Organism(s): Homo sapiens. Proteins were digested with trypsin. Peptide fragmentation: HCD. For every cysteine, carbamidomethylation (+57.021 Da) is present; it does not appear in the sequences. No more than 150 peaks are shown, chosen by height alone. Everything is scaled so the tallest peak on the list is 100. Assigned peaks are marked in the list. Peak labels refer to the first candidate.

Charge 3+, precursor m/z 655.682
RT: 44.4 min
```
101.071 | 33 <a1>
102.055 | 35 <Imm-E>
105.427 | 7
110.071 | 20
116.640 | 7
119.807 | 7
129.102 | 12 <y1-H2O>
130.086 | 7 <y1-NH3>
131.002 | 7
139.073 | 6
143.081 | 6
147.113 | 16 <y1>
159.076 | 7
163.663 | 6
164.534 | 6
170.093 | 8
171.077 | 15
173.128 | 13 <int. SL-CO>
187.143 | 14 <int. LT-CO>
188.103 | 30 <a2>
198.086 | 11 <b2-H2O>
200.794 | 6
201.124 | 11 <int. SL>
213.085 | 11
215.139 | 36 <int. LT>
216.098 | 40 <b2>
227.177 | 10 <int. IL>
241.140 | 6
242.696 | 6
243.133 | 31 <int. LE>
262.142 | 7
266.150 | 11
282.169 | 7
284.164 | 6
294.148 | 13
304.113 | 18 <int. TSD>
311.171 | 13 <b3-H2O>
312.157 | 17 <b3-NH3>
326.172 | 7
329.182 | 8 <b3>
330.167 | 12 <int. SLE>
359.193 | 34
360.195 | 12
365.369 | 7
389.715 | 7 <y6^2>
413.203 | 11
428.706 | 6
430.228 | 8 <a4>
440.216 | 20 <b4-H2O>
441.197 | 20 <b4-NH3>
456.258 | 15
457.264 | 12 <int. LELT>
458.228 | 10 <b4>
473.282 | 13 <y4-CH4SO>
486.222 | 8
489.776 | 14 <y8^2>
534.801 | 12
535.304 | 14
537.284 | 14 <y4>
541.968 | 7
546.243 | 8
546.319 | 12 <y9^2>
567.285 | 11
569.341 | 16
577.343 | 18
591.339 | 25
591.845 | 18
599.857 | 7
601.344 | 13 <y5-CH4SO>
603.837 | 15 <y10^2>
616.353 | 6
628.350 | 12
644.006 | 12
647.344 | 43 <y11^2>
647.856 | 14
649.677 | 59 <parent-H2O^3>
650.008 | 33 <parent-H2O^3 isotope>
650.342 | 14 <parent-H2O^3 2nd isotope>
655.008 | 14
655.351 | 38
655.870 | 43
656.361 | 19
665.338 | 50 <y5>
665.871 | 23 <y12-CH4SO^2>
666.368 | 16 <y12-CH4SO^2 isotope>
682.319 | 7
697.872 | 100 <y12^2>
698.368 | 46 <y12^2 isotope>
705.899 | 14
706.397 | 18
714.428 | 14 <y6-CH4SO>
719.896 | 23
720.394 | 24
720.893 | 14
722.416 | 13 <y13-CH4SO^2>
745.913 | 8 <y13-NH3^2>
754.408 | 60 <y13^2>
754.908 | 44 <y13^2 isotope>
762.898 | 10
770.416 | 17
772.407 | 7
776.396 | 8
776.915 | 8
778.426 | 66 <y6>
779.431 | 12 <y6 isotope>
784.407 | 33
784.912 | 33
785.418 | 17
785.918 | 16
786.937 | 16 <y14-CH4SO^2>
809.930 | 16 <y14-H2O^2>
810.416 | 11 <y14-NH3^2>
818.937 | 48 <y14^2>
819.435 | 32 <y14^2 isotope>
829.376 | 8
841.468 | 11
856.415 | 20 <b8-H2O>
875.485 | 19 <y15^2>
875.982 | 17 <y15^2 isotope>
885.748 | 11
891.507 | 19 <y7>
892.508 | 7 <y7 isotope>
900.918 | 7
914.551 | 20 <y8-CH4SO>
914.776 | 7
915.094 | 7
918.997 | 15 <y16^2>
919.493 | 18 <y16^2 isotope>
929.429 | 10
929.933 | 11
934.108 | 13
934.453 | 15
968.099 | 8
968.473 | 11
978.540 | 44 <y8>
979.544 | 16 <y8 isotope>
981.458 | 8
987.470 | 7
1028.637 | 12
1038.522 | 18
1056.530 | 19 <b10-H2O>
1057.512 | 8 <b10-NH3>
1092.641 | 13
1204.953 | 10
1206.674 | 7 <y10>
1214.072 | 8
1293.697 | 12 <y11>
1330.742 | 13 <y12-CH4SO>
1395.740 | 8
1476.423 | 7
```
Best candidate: QSLELTSDLSILQM[+15.9949]SRK
Match confidence: confident
Mods: oxidation on M14; Theoretical neutral mass: 1964.0248 Da; Share of listed intensity explained: 59%; Bonds covered: 14 of 16; Protein: Sarcolemmal membrane-associated protein (SLMAP, Q14BN4); Position in protein: 700-716; Organism: Homo sapiens